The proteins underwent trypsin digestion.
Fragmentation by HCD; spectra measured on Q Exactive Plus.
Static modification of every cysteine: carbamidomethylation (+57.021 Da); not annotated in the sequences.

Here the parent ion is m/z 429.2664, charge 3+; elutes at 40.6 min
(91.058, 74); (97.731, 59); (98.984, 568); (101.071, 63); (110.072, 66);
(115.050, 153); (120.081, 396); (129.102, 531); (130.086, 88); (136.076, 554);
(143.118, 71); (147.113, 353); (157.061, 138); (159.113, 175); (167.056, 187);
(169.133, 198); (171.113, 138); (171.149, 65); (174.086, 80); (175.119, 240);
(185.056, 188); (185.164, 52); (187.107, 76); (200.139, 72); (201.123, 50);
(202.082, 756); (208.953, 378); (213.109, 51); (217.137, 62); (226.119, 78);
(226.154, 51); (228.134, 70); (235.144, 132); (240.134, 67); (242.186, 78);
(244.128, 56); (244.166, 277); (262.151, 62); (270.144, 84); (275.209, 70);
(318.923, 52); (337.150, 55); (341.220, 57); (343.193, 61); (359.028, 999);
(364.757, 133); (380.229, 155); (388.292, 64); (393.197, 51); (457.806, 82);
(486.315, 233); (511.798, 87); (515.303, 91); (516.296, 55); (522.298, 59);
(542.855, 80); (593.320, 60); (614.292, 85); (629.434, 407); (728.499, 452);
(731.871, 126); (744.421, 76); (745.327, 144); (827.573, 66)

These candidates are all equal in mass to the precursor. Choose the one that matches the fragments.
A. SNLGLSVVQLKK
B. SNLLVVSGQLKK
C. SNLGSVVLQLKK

The answer is C. The counts of b and y ions that match are 7 for A, 6 for B and 11 for C.

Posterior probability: 0.99
Ion assignments: y1 = 147.11, y2 = 275.21, y3 = 388.29, y5 = 629.43, y6 = 728.50, y6 2+ = 364.76, y7 = 827.57, y8 2+ = 457.81, y9 2+ = 486.32, y10 2+ = 542.86, b2 = 202.08, y1-H2O = 129.10, y1-NH3 = 130.09, b2-NH3 = 185.06, a2 = 174.09, internal GSV-H2O = 226.12, internal GSV = 244.13, internal VLQ = 341.22, immonium Q = 101.07